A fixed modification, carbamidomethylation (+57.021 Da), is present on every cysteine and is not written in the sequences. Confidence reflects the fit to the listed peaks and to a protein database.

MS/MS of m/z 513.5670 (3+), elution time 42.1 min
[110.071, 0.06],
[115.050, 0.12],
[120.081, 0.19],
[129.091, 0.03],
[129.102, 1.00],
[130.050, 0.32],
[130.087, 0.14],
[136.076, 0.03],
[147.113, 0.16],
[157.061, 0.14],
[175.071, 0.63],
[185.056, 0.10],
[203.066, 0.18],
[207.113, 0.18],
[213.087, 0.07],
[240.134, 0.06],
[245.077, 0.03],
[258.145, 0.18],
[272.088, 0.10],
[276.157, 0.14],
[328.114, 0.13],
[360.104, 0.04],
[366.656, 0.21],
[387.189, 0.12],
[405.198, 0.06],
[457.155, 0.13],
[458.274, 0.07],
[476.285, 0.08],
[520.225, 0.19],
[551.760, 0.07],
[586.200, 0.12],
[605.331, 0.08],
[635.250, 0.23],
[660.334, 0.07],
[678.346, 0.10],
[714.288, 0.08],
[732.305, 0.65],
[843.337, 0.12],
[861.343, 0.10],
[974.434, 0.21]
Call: DSSFKLEPDDEEK (0.99)
Molecular formula: C65H99N15O28; Theoretical neutral mass: 1537.6784 Da; Mass error: +0.5 ppm; Intensity explained: 83%; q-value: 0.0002; Neutral mass: 1537.679 Da; Residues whose order the peaks leave open: D1-S2, S3-K5
Assignments: 120.081 imm. F, 129.102 y1-18, 130.087 y1-17, 147.113 y1, 175.071 a2, 185.056 b2-18, 203.066 b2, 213.087 int(PD), 245.077 int(DE), 258.145 y2-18, 272.088 b3-18, 276.157 y2, 328.114 int(PDD), 360.104 int(DDE), 366.656 y6^2, 387.189 y3-18, 405.198 y3, 457.155 int(EPDD), 476.285 int(SFKL), 520.225 y4, 586.200 int(PDDEE), 635.250 y5, 660.334 b6-18, 678.346 b6, 714.288 y6-18, 732.305 y6, 843.337 y7-18, 861.343 y7, 974.434 y8

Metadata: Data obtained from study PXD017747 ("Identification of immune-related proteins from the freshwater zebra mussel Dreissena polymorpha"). Organism of origin: Dreissena polymorpha. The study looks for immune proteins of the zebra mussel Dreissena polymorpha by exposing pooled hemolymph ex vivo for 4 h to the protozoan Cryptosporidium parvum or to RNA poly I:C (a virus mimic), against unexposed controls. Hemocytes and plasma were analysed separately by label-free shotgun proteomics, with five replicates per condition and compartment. Proteins were digested with trypsin. Instrument = Q Exactive HF.